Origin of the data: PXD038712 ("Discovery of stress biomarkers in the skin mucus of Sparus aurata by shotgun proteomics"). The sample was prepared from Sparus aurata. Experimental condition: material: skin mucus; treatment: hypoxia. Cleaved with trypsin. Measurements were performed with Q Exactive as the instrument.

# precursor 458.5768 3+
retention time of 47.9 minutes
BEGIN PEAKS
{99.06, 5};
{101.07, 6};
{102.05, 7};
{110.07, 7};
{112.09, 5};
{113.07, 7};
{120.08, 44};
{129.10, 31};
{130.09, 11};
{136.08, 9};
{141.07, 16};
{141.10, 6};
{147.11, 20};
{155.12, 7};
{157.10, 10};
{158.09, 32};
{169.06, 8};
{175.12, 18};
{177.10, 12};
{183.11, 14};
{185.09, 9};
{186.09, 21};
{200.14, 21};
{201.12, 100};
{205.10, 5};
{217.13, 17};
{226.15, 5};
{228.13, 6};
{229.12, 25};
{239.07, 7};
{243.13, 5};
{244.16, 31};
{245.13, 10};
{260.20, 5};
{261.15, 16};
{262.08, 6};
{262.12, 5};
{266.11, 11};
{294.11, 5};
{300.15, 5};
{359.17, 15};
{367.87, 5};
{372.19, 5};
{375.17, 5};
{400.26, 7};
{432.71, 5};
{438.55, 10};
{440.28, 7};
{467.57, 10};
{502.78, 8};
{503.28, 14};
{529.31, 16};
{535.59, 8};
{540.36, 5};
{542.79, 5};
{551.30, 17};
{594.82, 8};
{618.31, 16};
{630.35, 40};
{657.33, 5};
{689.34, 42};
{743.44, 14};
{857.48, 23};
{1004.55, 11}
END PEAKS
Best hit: NASPFNLTERPK - 99%
Mass error: -1.0 ppm | Backbone bonds with an ion: 10 of 11 | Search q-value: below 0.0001 | Precursor neutral mass: 1372.709 Da | Residues the ladder does not order: N1-A2
Peaks accounted for:
ion	m/z
y1	147.11
y2	244.16
y3	400.26
y4	529.31
y5	630.35
y6	743.44
y7	857.48
y8	1004.55
y8 2+	502.78
y9 2+	551.30
y9 3+	367.87
y10 2+	594.82
b2	186.09
y1-H2O	129.10
y1-NH3	130.09
y2-H2O	226.15
y9-NH3 2+	542.79
b2-NH3	169.06
a2	158.09
int PFN	359.17
imm(E)	102.05
imm(R-NH3)	112.09
imm(F)	120.08
Probably mixed in: DLADLENK (2+), giving b2 229.12, y2 261.15, b3 300.15, y4 503.28, y5 618.31, y6 689.34